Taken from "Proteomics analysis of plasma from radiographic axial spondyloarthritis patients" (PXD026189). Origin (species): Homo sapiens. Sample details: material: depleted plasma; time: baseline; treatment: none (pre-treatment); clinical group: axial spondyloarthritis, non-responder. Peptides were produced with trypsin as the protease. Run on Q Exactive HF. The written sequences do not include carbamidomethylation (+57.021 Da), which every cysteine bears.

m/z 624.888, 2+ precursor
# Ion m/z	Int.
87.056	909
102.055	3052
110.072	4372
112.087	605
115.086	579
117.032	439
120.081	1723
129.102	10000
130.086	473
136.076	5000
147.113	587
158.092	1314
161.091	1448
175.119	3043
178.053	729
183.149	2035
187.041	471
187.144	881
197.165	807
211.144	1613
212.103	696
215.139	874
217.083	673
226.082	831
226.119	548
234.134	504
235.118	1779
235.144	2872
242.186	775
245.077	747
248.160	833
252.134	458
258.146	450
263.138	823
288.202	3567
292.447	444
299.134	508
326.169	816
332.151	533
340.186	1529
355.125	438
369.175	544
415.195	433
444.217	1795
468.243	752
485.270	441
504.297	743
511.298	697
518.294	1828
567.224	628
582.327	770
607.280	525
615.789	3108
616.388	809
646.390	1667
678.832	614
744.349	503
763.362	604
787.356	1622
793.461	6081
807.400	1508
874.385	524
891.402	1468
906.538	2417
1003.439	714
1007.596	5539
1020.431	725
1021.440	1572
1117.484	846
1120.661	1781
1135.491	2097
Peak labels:
- 793.461: y6
- 1007.596: y8
- 288.202: y2
- 102.055: E immonium
- 175.119: y1
- 906.538: y7
- 518.294: y4
- 1120.661: y9
- 120.081: F immonium
- 646.390: y5
- 158.092: y1-NH3
- 242.186: b2
- 504.297: y8++
- 112.087: R-NH3 immonium
Likeliest peptide: KLTIFKTELR - near certain
Molecular formula: C58H101N15O15
Calculated mass: 1247.7602 Da
Matched intensity: 33%
Bonds covered: 8 of 9
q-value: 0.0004
Species: Homo sapiens
Neutral mass: 1247.761 Da
Residues the ladder does not order: T7-E8